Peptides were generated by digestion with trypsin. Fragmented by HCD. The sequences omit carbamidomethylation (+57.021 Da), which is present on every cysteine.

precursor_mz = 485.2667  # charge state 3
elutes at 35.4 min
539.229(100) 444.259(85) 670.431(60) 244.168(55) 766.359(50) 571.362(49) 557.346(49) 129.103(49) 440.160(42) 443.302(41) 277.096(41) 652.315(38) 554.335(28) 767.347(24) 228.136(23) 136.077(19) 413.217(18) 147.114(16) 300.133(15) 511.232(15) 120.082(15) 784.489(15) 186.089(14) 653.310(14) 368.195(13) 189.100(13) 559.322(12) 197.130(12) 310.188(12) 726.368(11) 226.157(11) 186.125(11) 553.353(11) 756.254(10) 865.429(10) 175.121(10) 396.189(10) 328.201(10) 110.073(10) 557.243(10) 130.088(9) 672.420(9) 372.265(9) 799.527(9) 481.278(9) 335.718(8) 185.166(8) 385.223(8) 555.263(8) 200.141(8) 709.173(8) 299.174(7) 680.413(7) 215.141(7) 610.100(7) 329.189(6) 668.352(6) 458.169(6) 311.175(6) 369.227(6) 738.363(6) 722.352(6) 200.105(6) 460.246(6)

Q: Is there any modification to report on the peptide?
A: Yes, the following: acetylation on the N-terminus.

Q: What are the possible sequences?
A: (ac)-HDYVLNVQAKPK
How sure: very strong

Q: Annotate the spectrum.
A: Imm-H 110.07, y1-H2O 129.10, y1-NH3 130.09, Imm-Y 136.08, y1 147.11, internal QA 200.11, internal AK 200.14, y2-H2O 226.16, internal LN 228.14, y2 244.17, b2-H2O 277.10, internal VQA 299.17, internal QAK 328.20, y6++ 335.72, y3 372.27, internal NVQA 413.22, b3-H2O 440.16, y4 443.30, b3 458.17, b4-H2O 539.23, y5-NH3 554.34, b4 557.24, y5 571.36, b5-H2O 652.32, y6 670.43, b6-H2O 766.36, b6-NH3 767.35, b7-H2O 865.43

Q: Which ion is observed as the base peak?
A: The annotation at m/z 539.229 is b4-H2O, which stands for the first 4 residues (HDYV), charge 1+ after loss of water.

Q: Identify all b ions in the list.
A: b3 and b4.

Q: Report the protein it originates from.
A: Carbonic anhydrase 5B, mitochondrial (CA5B, Q9Y2D0), residues 298 to 309.